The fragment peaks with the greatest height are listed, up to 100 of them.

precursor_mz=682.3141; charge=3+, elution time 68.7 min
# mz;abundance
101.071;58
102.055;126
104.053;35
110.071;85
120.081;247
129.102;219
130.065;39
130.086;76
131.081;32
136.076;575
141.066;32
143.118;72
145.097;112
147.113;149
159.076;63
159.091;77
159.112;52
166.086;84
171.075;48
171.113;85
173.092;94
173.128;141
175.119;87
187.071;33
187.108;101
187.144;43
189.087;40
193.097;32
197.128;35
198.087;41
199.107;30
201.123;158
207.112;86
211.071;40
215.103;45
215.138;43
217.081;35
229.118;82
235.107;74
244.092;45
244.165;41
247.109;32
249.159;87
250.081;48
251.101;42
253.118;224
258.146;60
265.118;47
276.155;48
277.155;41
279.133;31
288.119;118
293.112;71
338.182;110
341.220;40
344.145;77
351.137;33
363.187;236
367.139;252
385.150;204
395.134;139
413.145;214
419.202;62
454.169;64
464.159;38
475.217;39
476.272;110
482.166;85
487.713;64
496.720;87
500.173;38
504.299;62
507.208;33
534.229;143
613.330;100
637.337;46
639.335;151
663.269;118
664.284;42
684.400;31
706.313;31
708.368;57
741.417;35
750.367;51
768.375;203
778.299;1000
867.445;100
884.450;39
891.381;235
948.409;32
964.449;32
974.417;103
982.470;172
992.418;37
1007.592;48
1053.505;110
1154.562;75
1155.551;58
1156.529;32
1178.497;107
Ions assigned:
147.113	y1
276.155	y2
363.187	y3
476.272	y4
639.335	y5
768.375	y6
867.445	y7
982.470	y8
1053.505	y9
1154.562	y10
419.202	b3
534.229	b4
663.269	b5
778.299	b6
891.381	b7
992.418	b8
496.720	b8^2
1178.497	b10
129.102	y1-H2O
130.086	y1-NH3
258.146	y2-H2O
173.092	y3-H2O^2
750.367	y6-H2O
964.449	y8-H2O
974.417	b8-H2O
487.713	b8-H2O^2
159.076	internal-AD-CO
173.128	internal-LS-CO
187.071	internal-AD
187.108	internal-DV-CO
187.144	internal-IT-CO
189.087	internal-SE-CO
197.128	internal-IT-H2O
201.123	internal-LS
215.103	internal-DV
215.138	internal-IT
217.081	internal-SE
229.118	internal-DI
249.159	internal-YL-CO
265.118	internal-EY-CO
277.155	internal-YL
288.119	internal-TAD
293.112	internal-EY
344.145	internal-DVE
507.208	internal-DVEY
102.055	imm E
120.081	imm F
136.076	imm Y
Top hit: RFDDEDITADVEYLSEK (0.99)
Modifications: none
Formula: C88H133N21O35
Precursor error: -3.3 ppm
Intensity explained: 63%
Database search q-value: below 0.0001
From protein: V-type proton ATPase subunit H (VhaSFD, Q9V3J1)
Organism: Drosophila melanogaster

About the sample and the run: Biological source: Drosophila melanogaster. Peptides were produced with trypsin as the protease. MS2 spectra: HCD, acquired on Q Exactive.